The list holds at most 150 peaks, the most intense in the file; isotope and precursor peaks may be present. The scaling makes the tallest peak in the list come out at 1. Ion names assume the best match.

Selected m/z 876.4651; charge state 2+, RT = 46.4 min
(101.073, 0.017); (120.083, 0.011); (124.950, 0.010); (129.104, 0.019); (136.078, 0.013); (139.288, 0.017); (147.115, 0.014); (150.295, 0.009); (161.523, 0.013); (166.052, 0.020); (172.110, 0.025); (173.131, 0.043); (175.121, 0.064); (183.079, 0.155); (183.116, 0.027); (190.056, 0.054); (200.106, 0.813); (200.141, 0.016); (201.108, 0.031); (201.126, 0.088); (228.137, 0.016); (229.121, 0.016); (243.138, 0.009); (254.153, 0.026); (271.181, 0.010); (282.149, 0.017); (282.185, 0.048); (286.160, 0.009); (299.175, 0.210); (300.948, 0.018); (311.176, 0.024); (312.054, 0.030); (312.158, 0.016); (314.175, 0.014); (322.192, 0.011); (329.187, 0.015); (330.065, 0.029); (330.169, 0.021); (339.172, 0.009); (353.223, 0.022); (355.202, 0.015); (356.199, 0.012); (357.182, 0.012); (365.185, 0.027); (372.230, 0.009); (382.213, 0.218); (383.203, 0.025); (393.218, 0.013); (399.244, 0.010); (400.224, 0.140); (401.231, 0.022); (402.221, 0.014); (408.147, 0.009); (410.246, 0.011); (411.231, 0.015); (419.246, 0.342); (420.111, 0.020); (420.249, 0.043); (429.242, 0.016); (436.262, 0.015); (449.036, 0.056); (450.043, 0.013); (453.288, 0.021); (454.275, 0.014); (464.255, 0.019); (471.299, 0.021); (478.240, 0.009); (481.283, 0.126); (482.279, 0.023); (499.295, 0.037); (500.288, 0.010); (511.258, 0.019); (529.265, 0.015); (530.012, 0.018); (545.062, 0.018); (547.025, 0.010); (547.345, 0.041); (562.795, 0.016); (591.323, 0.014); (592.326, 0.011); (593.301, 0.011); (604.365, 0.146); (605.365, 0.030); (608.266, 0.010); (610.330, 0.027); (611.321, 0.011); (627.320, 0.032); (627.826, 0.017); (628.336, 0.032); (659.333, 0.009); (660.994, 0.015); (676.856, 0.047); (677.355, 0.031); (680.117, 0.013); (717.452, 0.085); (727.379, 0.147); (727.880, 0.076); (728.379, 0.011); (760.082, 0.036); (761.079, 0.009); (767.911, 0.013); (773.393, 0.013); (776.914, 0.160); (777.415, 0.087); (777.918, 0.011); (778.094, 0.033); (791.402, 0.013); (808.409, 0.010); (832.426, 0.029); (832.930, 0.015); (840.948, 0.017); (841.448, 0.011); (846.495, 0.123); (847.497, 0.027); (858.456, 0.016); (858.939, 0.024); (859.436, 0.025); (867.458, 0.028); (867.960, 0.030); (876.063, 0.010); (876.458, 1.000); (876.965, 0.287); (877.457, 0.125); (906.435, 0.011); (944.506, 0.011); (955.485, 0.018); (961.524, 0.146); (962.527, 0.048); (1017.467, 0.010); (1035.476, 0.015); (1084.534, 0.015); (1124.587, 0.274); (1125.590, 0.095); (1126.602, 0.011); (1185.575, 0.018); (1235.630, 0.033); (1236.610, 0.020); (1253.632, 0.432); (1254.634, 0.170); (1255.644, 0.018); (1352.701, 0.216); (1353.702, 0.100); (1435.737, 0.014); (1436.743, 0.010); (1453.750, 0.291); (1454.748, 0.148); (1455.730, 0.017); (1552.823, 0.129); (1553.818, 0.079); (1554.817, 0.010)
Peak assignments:
101.07  Imm-Q
120.08  Imm-F
136.08  Imm-Y
172.11  a2
173.13  internal-VT-CO
175.12  y1
183.08  b2-NH3
183.12  internal-VT-H2O
200.11  b2
200.14  internal-QV-CO
201.11  b2 iso1
201.13  internal-VT
228.14  internal-QV
229.12  internal-VE
243.14  internal-EL
271.18  a3
282.15  b3-NH3
299.18  b3
311.18  internal-QVT-H2O
312.16  internal-TVE-H2O
322.19  y2
329.19  internal-QVT
330.17  internal-TVE
372.23  a4
382.21  b4-H2O
400.22  b4
401.23  b4 iso1
402.22  y3-NH3
408.15  internal-EYD
419.25  y3
420.25  y3 iso1
429.24  internal-VTVE
471.30  a5
481.28  b5-H2O
499.30  b5
547.35  y4
562.80  y9^2+
604.37  y5
605.37  y5 iso1
610.33  b6-H2O
627.32  y10^2+
627.83  y10^2+ iso1
628.34  b6
676.86  y11^2+
677.36  y11^2+ iso1
717.45  y6
727.38  y12^2+
727.88  y12^2+ iso1
728.38  y12^2+ iso2
767.91  y13-H2O^2+
773.39  b7-H2O
776.91  y13^2+
777.42  y13^2+ iso1
777.92  y13^2+ iso2
791.40  b7
832.43  y14-NH3^2+
832.93  y14-NH3^2+ iso1
840.95  y14^2+
841.45  y14^2+ iso1
846.50  y7
847.50  y7 iso1
867.46  p-H2O^2+
867.96  p-H2O^2+ iso1
876.46  p^2+
876.97  p^2+ iso1
906.44  b8
961.52  y8
962.53  y8 iso1
1017.47  b9-H2O
1035.48  b9
1124.59  y9
1125.59  y9 iso1
1126.60  y9 iso2
1235.63  y10-H2O
1236.61  y10-NH3
1253.63  y10
1254.63  y10 iso1
1255.64  y10 iso2
1352.70  y11
1353.70  y11 iso1
1435.74  y12-H2O
1436.74  y12-H2O iso1
1453.75  y12
1454.75  y12 iso1
1552.82  y13
1553.82  y13 iso1
1554.82  y13 iso2
Candidate: AQVTVEYDELGKPFR
Estimated probability: 0.99
PTMs: none
Chemical formula: C79H122N20O25
Intensity explained: 86%
Bonds covered: 14 of 14
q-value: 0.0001
Source protein: S-adenosylmethionine synthase (metK, A0AAW9K2M7)
Measured neutral mass: 1750.916 Da

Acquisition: Recorded for this sample: material: bacterial cells; medium: meat simulation medium; time: exponential growth phase. The enzyme used for digestion was trypsin. Fragmentation by HCD; spectra measured on Q Exactive HF-X.